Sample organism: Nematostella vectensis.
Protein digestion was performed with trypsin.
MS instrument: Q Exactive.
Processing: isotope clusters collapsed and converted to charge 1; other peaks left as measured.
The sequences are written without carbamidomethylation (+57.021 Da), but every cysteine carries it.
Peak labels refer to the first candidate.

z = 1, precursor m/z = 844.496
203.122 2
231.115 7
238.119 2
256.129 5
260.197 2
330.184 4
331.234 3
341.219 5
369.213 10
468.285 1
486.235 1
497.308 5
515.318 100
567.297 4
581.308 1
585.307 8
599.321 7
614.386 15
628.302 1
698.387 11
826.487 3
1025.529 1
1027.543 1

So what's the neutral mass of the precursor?
(m/z − 1.00728) × 1 = 843.489 Da.

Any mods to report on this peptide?
Nope.

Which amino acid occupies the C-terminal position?
Lysine, symbol K.

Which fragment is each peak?
260.197 y2, 331.234 y3, 515.318 y5, 614.386 y6, 231.115 b2, 330.184 b3, 585.307 b6, 698.387 b7, 497.308 y5-H2O, 567.297 b6-H2O, 203.122 a2, 826.487 p-H2O, 238.119 internal-PSA-H2O, 256.129 internal-PSA, 369.213 internal-PSAL

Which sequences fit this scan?
MVVPSALK (confidence 0.98)

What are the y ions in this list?
y2, y3, y5 and y6.